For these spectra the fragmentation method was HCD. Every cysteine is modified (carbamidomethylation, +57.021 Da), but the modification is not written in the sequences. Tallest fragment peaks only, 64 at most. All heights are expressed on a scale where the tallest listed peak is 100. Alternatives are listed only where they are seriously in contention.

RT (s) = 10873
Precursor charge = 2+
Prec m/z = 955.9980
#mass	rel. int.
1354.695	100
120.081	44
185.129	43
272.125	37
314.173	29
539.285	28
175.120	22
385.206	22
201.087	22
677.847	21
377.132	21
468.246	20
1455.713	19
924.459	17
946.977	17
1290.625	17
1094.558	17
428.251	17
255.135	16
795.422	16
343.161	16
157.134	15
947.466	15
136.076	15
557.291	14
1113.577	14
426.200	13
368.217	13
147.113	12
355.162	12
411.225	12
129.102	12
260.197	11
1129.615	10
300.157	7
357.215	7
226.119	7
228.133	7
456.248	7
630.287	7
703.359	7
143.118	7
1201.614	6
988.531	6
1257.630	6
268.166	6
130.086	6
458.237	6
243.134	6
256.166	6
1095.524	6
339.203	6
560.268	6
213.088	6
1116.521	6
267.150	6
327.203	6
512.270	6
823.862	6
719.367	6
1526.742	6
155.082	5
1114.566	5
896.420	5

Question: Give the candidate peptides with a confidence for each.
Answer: LAEAATPYGIESFDSVLK
Confidence: confident

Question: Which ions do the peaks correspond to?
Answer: 120.081 immonium F, 129.102 y1-H2O, 130.086 y1-NH3, 136.076 immonium Y, 147.113 y1, 157.134 a2, 185.129 b2, 201.087 int AE, 243.134 int IE, 260.197 y2, 272.125 int AEA, 300.157 int GIE, 314.173 b3, 343.161 int AEAA, 357.215 a4, 385.206 b4, 428.251 a5, 456.248 b5, 539.285 b6-H2O, 557.291 b6, 560.268 int PYGIE, 677.847 y12²⁺, 719.367 y13-H2O²⁺, 795.422 y7, 924.459 y8, 946.977 precursor-H2O²⁺, 947.466 precursor-NH3²⁺, 1094.558 y10, 1257.630 y11, 1354.695 y12, 1455.713 y13

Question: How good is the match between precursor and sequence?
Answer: theoretical_mz=955.9909; error=+7.4 ppm.

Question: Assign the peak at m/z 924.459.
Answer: The peak at m/z 924.459 is the ion y8, which here means the last 8 residues (ESFDSVLK), charge 1+.